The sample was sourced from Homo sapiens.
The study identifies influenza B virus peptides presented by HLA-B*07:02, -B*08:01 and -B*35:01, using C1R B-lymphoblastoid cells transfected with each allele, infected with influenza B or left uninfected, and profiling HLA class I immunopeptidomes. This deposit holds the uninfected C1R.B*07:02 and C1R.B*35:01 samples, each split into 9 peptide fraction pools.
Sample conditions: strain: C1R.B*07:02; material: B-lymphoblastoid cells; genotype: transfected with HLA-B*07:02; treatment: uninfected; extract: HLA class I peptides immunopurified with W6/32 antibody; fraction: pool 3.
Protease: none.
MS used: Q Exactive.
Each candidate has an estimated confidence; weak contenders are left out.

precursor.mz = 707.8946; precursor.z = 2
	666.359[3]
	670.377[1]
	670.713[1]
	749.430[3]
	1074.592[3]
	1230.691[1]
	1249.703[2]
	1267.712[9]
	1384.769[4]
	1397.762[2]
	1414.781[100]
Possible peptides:
#1 SPRPIDVLGGTRF - 90%
Modified residues: none
Chemical formula: C63H103N19O18
Calculated mass: 1413.7728 Da
Cleavages seen: 4 of 12
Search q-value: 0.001
From protein: Protein FAM217B (FAM217B, Q9NTX9)
Position in protein: 267-279
Species: Homo sapiens
Ions assigned:
	666.359[3] b6
	670.377[1] n/a
	670.713[1] n/a
	749.430[3] y7
	1074.592[3] y10
	1230.691[1] y11
	1249.703[2] b12
	1267.712[9] n/a
	1384.769[4] n/a
	1397.762[2] n/a
	1414.781[100] prec